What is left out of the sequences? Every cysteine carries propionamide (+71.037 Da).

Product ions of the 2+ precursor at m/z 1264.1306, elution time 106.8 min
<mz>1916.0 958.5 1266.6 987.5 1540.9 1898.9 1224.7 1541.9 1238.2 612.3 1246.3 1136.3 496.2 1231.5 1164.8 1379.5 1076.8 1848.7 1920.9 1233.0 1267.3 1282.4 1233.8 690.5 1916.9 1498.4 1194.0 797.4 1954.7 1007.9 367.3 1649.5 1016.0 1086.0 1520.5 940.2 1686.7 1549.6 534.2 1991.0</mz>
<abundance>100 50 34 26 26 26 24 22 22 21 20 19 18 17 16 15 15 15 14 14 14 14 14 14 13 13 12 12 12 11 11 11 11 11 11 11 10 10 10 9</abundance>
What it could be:
  AADVAALPYDVYNREEAAAAVYGK 0.90
Modifications: none | Molecular formula: C113H171N29O37 | Error: +3.0 ppm | Backbone bonds with an ion: 7 of 23 | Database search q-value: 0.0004 | Source protein: DUF1015 domain-containing protein (CPZ25_016595, A0A4P9CDU8) | Location: 17-40 | Protein's organism: Eubacterium maltosivorans | Order taken from the database: A1-V4, A5-L7, P8-D10, V11-N13, R14-A17, A20-V21, Y22-K24
Fragment assignments: 367.3 y(3) +YGK; 1164.8 y(11); 1540.9 y(14) +VYN; 1916.0 y(17) +PYD; 958.5 y(17)(2+); 1086.0 y(20)(2+) +AAL; 612.3 b(7); 987.5 b(10) +PYD; 1848.7 b(17); 1991.0 b(19) +AA; 1898.9 y(17)-17; 1231.5 b(12)-18; 1541.9 y(14) M+1; 1916.9 y(17) M+1

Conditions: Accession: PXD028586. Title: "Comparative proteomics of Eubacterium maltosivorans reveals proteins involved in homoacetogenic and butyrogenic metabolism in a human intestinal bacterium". Organism: Eubacterium maltosivorans. Conditions of this sample: material: cells; time: late exponential phase. Protein cleavage by trypsin. Setup: LTQ Orbitrap, CID. Fragment m/z values are accurate only to about 0.5.